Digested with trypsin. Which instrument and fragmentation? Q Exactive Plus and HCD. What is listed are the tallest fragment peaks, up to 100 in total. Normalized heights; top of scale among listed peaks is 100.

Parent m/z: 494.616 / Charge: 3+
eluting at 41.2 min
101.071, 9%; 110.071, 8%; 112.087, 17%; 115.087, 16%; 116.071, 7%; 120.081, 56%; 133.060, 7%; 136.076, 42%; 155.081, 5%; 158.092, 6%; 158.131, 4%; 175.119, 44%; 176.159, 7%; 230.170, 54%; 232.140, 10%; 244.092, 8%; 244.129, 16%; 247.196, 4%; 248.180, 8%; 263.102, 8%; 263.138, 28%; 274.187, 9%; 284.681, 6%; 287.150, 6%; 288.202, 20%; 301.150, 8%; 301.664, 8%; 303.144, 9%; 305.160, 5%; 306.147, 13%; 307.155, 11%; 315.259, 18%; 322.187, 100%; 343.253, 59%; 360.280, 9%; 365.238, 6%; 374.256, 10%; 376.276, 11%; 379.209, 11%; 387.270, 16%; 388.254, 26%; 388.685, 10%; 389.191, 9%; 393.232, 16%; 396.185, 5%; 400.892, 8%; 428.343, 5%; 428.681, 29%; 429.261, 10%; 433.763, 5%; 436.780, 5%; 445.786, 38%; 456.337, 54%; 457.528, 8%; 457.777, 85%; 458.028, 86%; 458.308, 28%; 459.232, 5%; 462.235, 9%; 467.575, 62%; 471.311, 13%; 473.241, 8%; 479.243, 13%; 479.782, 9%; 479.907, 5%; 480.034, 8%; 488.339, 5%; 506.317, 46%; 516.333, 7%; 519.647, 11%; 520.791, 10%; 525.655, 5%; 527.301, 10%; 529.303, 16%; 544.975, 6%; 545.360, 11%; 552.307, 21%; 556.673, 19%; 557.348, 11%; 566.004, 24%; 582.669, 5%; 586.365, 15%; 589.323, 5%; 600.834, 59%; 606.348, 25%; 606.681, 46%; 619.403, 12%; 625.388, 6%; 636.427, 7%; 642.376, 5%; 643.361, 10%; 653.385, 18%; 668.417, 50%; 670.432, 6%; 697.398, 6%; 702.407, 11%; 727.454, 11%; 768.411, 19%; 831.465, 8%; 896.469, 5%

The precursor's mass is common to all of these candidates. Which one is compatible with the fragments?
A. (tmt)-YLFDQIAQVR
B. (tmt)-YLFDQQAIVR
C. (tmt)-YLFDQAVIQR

Candidate B.

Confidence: 99%
Fragment assignments:
101.07  immonium Q
112.09  immonium R-NH3
120.08  immonium F
136.08  immonium Y
158.09  y1-NH3+
175.12  y1+
230.17  tag ion
274.19  y2+
365.24  a1+
387.27  y3+
393.23  b1+
458.31  y4+
506.32  b2+
586.37  y5+
625.39  a3+
653.39  b3+
697.40  y6-NH3+
768.41  b4+
896.47  b5+